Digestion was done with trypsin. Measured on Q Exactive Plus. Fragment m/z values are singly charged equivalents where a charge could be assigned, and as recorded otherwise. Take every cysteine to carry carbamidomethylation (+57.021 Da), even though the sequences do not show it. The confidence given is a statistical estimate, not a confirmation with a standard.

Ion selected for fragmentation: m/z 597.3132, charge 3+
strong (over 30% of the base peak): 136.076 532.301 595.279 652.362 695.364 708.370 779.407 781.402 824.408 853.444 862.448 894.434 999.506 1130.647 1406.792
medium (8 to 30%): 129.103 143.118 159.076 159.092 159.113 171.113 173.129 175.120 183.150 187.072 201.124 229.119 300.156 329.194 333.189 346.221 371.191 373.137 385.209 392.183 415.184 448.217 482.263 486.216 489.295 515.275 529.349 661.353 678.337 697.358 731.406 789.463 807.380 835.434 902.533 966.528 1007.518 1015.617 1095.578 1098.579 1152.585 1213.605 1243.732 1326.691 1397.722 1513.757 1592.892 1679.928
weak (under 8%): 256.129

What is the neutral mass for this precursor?
1788.918 Da, where the mass equals 3 times (m/z − 1.00728).

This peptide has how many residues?
Length: 16 residues.

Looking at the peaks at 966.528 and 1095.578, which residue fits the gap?
Between the peaks lies a gap of 129.050, matching glutamate (E), for which the residue mass is 129.043.

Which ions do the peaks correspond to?
  175.12 y1
  346.22 y2
  532.30 y3
  695.36 y4
  824.41 y5
  171.11 b2
  385.21 b4
  482.26 b5
  853.44 b10
  966.53 b11
  1095.58 b12
  329.19 y2-NH3
  515.28 y3-NH3
  678.34 y4-NH3
  807.38 y5-NH3
  835.43 b10-H2O
  143.12 a2
  300.16 internal-GIE
  136.08 Imm-Y
  159.09 Imm-W

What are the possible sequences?
1. LGVDPLGGSGIEYWK[Carbamyl]R (prob. 90%)

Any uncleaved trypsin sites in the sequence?
Zero.

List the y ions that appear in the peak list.
y1, y2, y3, y4 and y5.

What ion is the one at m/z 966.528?
Peak at m/z 966.528, assigned b11: the first 11 residues (LGVDPLGGSGI), charge 1+.